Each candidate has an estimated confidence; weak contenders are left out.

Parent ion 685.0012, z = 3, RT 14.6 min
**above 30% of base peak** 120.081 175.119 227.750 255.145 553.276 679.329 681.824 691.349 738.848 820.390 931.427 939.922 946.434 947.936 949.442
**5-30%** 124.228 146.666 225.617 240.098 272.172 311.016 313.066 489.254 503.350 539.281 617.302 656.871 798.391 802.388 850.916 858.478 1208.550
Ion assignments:
m/z 175.12: y1+
m/z 272.17: y2+
m/z 691.35: y7+
m/z 820.39: y8+
m/z 489.25: b5++
m/z 553.28: b6++
m/z 617.30: b7++
m/z 681.82: b8++
m/z 738.85: b10++
m/z 255.15: y2-NH3+
m/z 802.39: y8-H2O+
m/z 931.43: y9-NH3+
m/z 679.33: parent-NH3+++
m/z 120.08: imm(F)
Leading candidate: (tmtpro)-REEEEQQEGGFASPR [confident]
Elemental formula: C79[13C]7H134N24[15N]2O32; Explained intensity: 46%; Protein: E3 ubiquitin-protein ligase UHRF1 (UHRF1, Q96T88); Position in protein: 627-641; Observed mass: 2051.982 Da; Order taken from the database: R1-E5, F11-S13

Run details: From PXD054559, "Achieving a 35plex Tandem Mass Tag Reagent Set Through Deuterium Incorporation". Organism of origin: Homo sapiens. Sample conditions: material: cells. Protease for the digest: trypsin. Fragmentation was carried out by HCD.